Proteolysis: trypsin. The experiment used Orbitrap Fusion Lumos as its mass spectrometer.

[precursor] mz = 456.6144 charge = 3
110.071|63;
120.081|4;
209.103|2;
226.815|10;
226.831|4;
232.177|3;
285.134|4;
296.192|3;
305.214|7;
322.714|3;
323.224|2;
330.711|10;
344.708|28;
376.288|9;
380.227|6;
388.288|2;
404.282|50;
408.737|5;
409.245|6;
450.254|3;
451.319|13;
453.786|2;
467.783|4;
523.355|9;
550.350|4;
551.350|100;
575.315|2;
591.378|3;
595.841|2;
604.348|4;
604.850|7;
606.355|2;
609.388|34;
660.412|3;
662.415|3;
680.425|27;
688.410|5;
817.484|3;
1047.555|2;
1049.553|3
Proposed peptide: (+304.21)-VFHAGTK(+304.21) - 99%
Modifications: a TMTpro tag on the N-terminus and a TMTpro tag on K7; Formula: C51[13C]14H104N12[15N]4O15; Calculated mass: 1366.8218 Da; Precursor mass error: -0.3 ppm; Matched intensity: 85%; Residues whose order the peaks leave open: none
Peak identities: H immonium 110.071, F immonium 120.081, HA internal 209.103, FH internal 285.134, y(3)-H2O^2 296.192, tag ion 305.214, b(3)^2 344.708, a(1) 376.288, b(4)^2 380.227, b(1) 404.282, b(5)^2 408.737, y(5)^2 409.245, b(6)-H2O^2 450.254, y(1) 451.319, a(2) 523.355, b(2) 551.350, y(3)-H2O 591.378, y(3) 609.388, a(3) 660.412, y(4)-H2O 662.415, y(4) 680.425, b(3) 688.410, y(5) 817.484